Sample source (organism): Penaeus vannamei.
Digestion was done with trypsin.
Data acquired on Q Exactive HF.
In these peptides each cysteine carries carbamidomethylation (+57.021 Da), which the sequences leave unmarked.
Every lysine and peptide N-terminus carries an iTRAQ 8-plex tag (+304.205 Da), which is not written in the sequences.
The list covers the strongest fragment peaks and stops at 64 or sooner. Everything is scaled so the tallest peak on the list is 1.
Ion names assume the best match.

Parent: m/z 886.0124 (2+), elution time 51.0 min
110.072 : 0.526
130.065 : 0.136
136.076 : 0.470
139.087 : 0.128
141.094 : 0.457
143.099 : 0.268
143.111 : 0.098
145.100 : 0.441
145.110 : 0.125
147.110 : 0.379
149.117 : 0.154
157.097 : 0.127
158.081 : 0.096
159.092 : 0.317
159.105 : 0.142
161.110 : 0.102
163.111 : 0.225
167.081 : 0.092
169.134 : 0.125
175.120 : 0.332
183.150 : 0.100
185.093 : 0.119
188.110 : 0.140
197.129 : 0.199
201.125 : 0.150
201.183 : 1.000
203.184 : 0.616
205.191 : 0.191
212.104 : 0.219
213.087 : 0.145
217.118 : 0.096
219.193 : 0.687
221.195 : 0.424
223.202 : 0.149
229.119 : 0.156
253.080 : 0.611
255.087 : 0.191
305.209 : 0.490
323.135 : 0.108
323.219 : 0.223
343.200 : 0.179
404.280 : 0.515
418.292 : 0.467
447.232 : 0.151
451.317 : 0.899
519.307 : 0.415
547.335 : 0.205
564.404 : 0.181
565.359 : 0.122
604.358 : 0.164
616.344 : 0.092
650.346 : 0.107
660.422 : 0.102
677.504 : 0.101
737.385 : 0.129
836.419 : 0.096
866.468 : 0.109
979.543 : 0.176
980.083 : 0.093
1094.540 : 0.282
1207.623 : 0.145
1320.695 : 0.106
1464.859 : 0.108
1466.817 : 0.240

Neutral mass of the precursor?
(m/z − 1.00728) × 2 = 1770.010 Da.

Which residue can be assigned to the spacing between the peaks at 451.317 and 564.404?
The gap comes to 113.087. The residue that fits is leucine or isoleucine (L/I), residue mass 113.084.

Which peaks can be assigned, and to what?
| m/z | ion |
|---|---|
| 451.317 | y1 +K |
| 564.404 | y2 +I |
| 404.280 | b1 +V |
| 519.307 | b2 +D |
| 650.346 | b3 +M |
| 737.385 | b4 +S |
| 1094.540 | b7 +LED |
| 1207.623 | b8 +I |
| 1320.695 | b9 +I |

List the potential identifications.
VDMSLEDIIK
Probability: 0.99